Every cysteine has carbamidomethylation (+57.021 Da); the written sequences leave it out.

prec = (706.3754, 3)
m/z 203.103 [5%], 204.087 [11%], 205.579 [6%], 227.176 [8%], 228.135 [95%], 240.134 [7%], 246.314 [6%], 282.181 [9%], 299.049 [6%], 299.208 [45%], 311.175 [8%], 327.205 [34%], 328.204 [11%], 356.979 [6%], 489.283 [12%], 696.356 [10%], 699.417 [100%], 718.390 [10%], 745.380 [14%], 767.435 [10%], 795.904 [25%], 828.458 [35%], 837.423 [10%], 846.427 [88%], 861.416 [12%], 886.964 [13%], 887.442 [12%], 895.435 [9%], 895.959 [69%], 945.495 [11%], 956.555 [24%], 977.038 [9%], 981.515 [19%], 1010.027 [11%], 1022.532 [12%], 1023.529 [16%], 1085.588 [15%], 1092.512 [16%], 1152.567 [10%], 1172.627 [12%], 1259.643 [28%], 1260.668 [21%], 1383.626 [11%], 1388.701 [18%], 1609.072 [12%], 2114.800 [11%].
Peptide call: VGAVVTTTESSEKEPIGSGLR
Match confidence: 99%
Modifications: none | Elemental formula: C89H153N25O34 | Intensity explained: 69% | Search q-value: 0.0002 | Protein match: Heterogeneous nuclear ribonucleoprotein U-like protein 2 isoform X1 (LOC113523261, A0ABM3M8W2) | Precursor neutral mass: 2116.104 Da
Ions assigned: y5 at 489.28; y7 +PI at 699.42; y8 +E at 828.46; y9 +K at 956.56; y10 +E at 1085.59; y11 +S at 1172.63; y13 +ES at 1388.70; y14²⁺ +T at 745.38; y15²⁺ +T at 795.90; y16²⁺ +T at 846.43; y17²⁺ +V at 895.96; b3 +VGA at 228.14; b4 +V at 327.21; b10 at 945.50; b18²⁺ at 886.96; y3-NH3 at 328.20; y16-H2O²⁺ at 837.42; y17-NH3²⁺ at 887.44; a4 at 299.21; int(TT) at 203.10

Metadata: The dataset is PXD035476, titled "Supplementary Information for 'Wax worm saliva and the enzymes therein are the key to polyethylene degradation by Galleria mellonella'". Species sampled: Galleria mellonella. Recorded for this sample: material: saliva; time: larva; medium: beeswax. Proteolysis: trypsin. Mass spectrometer: Q Exactive HF.